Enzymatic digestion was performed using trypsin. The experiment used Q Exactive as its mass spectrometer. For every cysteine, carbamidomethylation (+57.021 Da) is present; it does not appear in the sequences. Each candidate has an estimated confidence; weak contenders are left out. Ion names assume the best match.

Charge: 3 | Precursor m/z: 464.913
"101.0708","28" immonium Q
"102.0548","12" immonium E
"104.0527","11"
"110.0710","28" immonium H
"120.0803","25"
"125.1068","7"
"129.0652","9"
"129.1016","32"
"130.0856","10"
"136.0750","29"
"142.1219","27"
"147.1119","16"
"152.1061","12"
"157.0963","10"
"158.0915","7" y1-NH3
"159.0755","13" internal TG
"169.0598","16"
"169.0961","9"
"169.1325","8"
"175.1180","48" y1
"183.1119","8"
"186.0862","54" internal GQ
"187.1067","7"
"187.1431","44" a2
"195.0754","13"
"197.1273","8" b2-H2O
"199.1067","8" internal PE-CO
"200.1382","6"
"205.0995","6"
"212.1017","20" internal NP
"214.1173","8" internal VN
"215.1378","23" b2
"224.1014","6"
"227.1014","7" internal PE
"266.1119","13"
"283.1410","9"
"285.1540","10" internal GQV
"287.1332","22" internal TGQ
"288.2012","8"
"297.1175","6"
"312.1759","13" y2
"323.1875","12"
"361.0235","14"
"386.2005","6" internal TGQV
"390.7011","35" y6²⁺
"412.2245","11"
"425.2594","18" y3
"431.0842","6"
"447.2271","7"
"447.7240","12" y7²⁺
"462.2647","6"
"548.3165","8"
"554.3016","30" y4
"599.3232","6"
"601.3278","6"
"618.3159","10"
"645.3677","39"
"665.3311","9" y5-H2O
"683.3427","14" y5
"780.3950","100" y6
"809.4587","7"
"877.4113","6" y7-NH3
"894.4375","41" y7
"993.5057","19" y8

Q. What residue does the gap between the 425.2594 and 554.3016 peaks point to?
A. For a gap of 129.0422, the match is glutamate (E), with residue mass 129.0426.

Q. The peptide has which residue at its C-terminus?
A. It is arginine (R).

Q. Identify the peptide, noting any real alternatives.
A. LTGQVNPEELHR
Confidence: confident, 99%